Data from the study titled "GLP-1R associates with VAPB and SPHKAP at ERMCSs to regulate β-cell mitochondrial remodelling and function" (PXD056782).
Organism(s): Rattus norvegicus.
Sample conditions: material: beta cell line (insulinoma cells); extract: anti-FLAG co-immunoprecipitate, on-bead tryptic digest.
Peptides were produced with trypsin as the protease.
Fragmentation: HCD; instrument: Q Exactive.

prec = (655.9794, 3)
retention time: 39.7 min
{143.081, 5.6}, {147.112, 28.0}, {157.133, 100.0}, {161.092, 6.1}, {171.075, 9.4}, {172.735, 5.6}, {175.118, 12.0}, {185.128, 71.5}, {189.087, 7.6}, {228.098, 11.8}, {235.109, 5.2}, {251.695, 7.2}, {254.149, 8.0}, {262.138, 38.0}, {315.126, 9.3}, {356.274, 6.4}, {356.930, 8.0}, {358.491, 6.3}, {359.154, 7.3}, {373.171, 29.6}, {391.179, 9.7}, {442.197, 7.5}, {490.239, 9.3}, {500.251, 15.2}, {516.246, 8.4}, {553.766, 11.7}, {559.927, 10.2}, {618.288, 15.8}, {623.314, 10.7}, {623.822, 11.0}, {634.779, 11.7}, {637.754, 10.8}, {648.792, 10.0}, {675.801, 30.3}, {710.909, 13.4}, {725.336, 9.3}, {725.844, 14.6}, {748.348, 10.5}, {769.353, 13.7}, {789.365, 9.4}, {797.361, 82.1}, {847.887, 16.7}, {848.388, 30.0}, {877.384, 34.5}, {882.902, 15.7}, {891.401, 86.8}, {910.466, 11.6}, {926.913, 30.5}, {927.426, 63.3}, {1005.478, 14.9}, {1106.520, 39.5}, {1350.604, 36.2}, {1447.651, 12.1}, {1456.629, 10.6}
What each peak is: y1 147.112 | y2 262.138 | y3 391.179 | y7 748.348 | y8 877.384 | y9 1005.478 | y10 1106.520 | y10^2+ 553.766 | y11^2+ 618.288 | y12 1350.604 | y12^2+ 675.801 | y13^2+ 725.336 | y15^2+ 797.361 | y16^2+ 847.887 | y17^2+ 891.401 | y18^2+ 926.913 | b2 185.128 | y3-H2O 373.171 | b3-H2O 254.149 | a2 157.133 | internal ST-CO 161.092 | internal ST-H2O 171.075 | internal ST 189.087 | internal GSVD 359.154 | y13^2+ isotope 725.844 | y16^2+ isotope 848.388
Proposed sequence: LASTGSVDETKENGSVEDK, probability 0.99
Precursor error: -0.6 ppm
Explained intensity: 70%
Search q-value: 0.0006